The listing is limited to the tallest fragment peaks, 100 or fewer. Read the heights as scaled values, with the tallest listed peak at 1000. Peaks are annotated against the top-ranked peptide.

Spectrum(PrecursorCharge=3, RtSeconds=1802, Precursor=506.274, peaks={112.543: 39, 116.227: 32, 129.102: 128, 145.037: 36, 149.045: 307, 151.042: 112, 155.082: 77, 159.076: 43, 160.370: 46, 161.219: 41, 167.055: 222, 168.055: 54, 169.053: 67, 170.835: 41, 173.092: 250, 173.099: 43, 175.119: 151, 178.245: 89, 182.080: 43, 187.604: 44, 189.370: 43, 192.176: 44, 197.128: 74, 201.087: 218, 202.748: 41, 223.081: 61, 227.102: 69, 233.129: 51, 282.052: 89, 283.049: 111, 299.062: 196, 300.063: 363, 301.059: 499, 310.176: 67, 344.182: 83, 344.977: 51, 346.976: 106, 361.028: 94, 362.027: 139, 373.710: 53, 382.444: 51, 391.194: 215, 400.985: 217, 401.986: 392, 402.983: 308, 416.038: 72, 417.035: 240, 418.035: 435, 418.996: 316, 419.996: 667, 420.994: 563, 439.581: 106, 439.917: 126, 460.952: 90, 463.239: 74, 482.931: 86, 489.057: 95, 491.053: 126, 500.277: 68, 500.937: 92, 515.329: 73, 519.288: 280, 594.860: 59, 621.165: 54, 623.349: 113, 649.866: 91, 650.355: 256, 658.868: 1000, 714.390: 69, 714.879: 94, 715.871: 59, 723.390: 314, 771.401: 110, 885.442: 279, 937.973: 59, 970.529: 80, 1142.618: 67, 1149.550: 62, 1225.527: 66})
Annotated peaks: y1 +R at 175.119, y3 +TD at 391.194, y4 +K at 519.288, y6++ +NI at 373.710, y10++ at 623.349, y11++ +A at 658.868, y11+++ at 439.581, y12++ +E at 723.390, b2 +AE at 201.087, b7 at 771.401, b8 +N at 885.442, y8-H2O at 970.529, y11-H2O++ at 649.866, y11-NH3++ at 650.355, y12-H2O++ at 714.390, y12-NH3++ at 714.879, a2 at 173.092, y11+++ iso1 at 439.917
Best hit: AEATRLENIKTDR (prob. 0.99)
Formula: C62H109N21O23 | Matched intensity: 32% | Neutral mass: 1515.800 Da

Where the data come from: Taxon: Streptococcus pneumoniae. Sample details: strain: CCUG 17113; material: intact cells (surface-shaved peptides); medium: Columbia agar with 5% horse blood; time: 18 h (stationary phase); extract: trypsin surface shaving; method: Orbitrap Fusion Lumos, DDA. Cleavage enzyme: trypsin.